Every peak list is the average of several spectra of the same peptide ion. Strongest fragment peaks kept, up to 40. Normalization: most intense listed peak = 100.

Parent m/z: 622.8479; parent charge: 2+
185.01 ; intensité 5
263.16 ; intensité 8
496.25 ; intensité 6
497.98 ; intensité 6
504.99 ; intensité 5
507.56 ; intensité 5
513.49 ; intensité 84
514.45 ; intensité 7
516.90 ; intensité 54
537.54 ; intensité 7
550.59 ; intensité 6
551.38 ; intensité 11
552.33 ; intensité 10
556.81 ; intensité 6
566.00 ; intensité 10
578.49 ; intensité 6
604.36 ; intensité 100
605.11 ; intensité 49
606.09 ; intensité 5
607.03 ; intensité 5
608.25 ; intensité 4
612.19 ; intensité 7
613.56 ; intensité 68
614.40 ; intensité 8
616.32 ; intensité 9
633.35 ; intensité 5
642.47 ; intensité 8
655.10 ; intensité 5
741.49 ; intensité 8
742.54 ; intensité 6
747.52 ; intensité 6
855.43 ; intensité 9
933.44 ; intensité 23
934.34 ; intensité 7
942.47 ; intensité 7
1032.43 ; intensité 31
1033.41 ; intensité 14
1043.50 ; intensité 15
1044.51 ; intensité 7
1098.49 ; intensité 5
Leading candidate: LVVGENPEFIK (confidence 0.99)
Modified residues: none
Theoretical neutral mass: 1243.6812 Da
Cleavages seen: 6 of 10
Residues whose order the peaks leave open: G4-E5, P7-I10
Marked peaks: 185.01 = a2, 516.90 = y9++, 566.00 = y10++, 612.19 = b6, 613.56 = precursor-H2O++, 616.32 = y5-NH3, 633.35 = y5, 747.52 = y6, 933.44 = y8, 934.34 = y8 isotope, 1032.43 = y9, 1033.41 = y9 isotope, 1098.49 = b10

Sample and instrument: Sample source (organism): Plasmodium falciparum. The peptide ions were fragmented by CID. The fragment scans are low resolution (about ±0.5 m/z).